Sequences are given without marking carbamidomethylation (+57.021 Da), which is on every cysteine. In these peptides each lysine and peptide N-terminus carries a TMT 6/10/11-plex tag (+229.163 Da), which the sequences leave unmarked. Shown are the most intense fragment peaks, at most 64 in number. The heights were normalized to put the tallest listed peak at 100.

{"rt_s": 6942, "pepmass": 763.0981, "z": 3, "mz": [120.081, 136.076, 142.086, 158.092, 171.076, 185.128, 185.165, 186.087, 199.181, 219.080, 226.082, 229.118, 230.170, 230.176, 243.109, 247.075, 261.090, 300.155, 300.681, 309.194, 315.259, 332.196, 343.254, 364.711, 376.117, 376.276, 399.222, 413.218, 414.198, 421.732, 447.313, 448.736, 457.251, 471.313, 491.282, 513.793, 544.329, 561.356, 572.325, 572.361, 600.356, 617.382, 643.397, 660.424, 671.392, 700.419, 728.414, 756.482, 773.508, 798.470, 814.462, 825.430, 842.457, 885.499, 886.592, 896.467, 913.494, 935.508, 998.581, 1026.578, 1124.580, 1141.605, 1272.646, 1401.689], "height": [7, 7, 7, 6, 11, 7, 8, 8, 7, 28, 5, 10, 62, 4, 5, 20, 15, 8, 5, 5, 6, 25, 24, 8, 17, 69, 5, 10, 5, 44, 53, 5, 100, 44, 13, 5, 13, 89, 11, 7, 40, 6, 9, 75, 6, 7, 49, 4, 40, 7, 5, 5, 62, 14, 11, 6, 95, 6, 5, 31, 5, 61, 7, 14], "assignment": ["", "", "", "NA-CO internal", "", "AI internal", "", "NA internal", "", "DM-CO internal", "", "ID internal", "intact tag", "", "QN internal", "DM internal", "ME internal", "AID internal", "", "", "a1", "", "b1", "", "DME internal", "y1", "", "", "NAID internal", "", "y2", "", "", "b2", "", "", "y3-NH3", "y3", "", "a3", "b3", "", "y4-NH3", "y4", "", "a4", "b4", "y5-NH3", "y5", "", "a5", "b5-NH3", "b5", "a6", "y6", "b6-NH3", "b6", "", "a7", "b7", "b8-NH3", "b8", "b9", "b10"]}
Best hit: LQEQNAIDMEIIVNAK
Posterior probability: 0.99
Elemental formula: C94[13C]8H173N23[15N]2O31S | Mass error: +2.9 ppm | Backbone bonds with an ion: 15 of 15 | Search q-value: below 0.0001 | Protein: UTP--glucose-1-phosphate uridylyltransferase (UGP2, Q16851) | Residues: 342-357 | Measured neutral mass: 2286.272 Da | Order not fixed by the main ion series: none

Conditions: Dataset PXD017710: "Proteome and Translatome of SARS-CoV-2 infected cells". The sample derives from Homo sapiens. Experimental condition: run type: fraction series; material: cells; fraction: 4. The digest was prepared with trypsin. Note that the data were acquired on Q Exactive HF with HCD fragmentation.